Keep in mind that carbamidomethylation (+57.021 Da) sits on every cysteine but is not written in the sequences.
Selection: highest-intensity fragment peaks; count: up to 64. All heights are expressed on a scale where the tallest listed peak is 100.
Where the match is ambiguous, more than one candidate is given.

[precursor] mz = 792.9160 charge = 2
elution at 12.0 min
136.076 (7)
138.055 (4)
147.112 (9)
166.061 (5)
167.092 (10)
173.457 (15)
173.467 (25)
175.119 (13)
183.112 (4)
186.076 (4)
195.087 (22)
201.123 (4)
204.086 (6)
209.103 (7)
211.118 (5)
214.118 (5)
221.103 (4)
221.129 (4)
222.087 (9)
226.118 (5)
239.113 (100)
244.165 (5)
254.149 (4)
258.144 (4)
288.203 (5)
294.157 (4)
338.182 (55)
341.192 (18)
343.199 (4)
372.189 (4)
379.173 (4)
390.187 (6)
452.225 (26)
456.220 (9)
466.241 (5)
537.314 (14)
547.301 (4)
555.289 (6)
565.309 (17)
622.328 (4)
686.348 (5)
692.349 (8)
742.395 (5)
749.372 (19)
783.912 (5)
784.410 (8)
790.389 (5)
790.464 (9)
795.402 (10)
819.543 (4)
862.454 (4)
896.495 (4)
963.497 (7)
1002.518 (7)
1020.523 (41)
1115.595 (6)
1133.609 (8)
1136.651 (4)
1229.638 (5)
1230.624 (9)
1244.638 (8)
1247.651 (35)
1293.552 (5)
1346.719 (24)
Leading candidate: THVNIGTIGHVDHGK, 0.99
Modifications: none
Elemental formula: C68H109N23O21
Calculated mass: 1583.8168 Da
Error: +0.4 ppm
Explained intensity: 72%
Backbone bonds with an ion: 13 of 14
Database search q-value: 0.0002
Marked peaks:
m/z 239.11: b2
m/z 338.18: b3
m/z 1020.52: y10
m/z 1247.65: y12
m/z 452.23: b4
m/z 1346.72: y13
m/z 195.09: int. GH
m/z 749.37: y7
m/z 341.19: y3
m/z 565.31: b5
m/z 537.31: a5
m/z 167.09: int. GH-28
m/z 147.11: y1
m/z 1230.62: y12-17
m/z 456.22: y4
m/z 1244.64: b12
m/z 692.35: y6
m/z 1133.61: y11
m/z 784.41: parent-17(2+)
m/z 963.50: y9
m/z 1002.52: y10-18
m/z 555.29: y5
m/z 1115.60: y11-18
m/z 1229.64: y12-18
m/z 783.91: parent-18(2+)
m/z 211.12: a2
m/z 214.12: int. VN
m/z 742.40: y14(2+)
m/z 547.30: b5-18
m/z 862.45: y8
m/z 221.10: b2-18
m/z 622.33: b6
m/z 294.16: int. GHV

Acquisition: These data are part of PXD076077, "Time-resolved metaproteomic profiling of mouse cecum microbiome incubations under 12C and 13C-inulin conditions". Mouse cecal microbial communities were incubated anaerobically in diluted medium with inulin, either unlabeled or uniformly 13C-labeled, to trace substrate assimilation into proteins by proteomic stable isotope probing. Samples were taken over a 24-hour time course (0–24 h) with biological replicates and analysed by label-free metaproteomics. The enzyme used for digestion was trypsin. These are HCD spectra acquired on Orbitrap Fusion.